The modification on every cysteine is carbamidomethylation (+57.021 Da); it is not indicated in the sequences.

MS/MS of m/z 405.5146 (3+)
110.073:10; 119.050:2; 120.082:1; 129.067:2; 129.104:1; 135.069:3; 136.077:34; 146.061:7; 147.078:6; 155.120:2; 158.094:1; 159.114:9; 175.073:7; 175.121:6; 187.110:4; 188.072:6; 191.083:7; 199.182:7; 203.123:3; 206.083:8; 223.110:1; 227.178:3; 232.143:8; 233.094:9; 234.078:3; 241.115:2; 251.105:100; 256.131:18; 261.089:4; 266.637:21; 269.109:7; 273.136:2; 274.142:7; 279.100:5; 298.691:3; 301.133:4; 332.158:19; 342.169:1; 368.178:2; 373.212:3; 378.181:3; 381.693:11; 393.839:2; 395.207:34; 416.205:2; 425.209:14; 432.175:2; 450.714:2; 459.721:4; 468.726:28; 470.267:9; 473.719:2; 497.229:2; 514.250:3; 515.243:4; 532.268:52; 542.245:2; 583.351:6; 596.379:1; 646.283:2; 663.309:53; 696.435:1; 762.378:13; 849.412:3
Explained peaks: 251.105: a2 | 663.309: y5 | 532.268: y4 | 136.077: Y immonium | 395.207: y3 | 468.726: y8^2+ | 266.637: y4^2+ | 332.158: y5^2+ | 256.131: internal SSV-H2O | 425.209: y7^2+ | 762.378: y6 | 381.693: y6^2+ | 110.073: H immonium | 159.114: internal SV-CO | 232.143: y2 | 274.142: internal SSV | 269.109: internal MH | 175.073: internal SS | 175.121: y1 | 147.078: internal SS-CO | 279.100: b2 | 459.721: y8-H2O^2+ | 261.089: b2-H2O | 301.133: internal HY | 515.243: y4-NH3 | 187.110: internal SV | 849.412: y7 | 378.181: y3-NH3 | 273.136: internal HY-CO | 432.175: internal MHY | 646.283: y5-NH3 | 241.115: internal MH-CO | 368.178: internal VMH | 416.205: y7-H2O^2+ | 158.094: y1-NH3
Candidate: DYSSVMHYGR
How sure: firm, 99%
Modified residues: none | Chemical formula: C52H75N15O17S | Intensity explained: 83% | Cleavages seen: 8 of 9 | Stretches of unproven order: D1-Y2

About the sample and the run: Sample organism: Homo sapiens. Fragmentation type: HCD.